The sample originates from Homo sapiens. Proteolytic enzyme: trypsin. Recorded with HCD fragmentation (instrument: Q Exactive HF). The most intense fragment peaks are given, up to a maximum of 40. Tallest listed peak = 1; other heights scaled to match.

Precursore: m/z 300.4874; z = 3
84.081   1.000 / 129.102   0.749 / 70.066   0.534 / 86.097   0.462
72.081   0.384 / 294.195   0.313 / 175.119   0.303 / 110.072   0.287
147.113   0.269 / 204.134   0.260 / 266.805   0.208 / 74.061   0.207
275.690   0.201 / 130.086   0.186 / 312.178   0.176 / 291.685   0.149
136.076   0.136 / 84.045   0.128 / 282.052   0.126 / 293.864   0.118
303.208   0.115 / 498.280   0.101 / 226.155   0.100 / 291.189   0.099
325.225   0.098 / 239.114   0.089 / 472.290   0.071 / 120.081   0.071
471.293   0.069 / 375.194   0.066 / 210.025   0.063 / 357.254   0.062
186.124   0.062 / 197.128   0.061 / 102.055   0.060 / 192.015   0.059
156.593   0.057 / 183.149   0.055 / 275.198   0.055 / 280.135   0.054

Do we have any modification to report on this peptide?
The answer is no.

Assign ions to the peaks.
- 72.081: imm V
- 175.119: y_1
- 110.072: imm H
- 266.805: y_6 3+
- 74.061: a_1
- 312.178: y_2
- 136.076: imm Y
- 498.280: y_4
- 239.114: b_2
- 156.593: y_2 2+

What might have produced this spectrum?
THYSVHR
Posterior probability: 95%